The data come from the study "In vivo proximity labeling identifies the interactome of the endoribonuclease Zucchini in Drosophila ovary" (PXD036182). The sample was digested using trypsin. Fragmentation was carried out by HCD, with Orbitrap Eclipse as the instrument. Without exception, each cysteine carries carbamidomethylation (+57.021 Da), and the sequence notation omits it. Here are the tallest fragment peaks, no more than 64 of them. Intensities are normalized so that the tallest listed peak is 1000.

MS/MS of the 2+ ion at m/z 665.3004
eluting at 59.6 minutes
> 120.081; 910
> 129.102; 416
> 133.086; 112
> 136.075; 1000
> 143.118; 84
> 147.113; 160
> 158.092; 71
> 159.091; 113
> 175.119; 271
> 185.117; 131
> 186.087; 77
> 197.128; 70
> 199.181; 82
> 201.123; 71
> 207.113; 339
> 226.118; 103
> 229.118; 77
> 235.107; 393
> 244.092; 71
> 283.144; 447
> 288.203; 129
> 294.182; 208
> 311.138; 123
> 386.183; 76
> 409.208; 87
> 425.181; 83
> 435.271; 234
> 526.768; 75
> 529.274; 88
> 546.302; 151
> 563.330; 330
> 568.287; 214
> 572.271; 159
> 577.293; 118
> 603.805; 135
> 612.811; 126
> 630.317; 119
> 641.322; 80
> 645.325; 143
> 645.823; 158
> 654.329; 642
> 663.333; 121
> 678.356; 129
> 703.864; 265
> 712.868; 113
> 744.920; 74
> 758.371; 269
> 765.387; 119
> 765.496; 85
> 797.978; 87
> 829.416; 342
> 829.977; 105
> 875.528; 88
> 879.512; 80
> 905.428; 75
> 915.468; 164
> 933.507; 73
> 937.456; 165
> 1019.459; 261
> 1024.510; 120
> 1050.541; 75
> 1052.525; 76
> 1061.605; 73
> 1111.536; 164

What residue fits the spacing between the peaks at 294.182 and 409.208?
Peak-to-peak difference 115.026; matches aspartate (D), residue mass 115.027.

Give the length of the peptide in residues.
Number of residues: 9.

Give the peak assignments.
136.075,Y immonium
120.081,F immonium
283.144,a2
129.102,y1-18
1019.459,y7
294.182,y2
147.113,y1
572.271,y4
311.138,b2
159.091,W immonium
409.208,y3
425.181,b3

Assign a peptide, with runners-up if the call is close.
FYNFWYDFK - 99%

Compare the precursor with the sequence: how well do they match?
The theoretical m/z is 665.3006, which gives an error of -0.3 ppm.

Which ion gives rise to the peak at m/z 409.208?
m/z 409.208 represents y3, namely the last 3 residues (DFK), charge 1+.

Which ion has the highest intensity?
For m/z 136.075, the assignment is Y immonium: the immonium ion of tyrosine.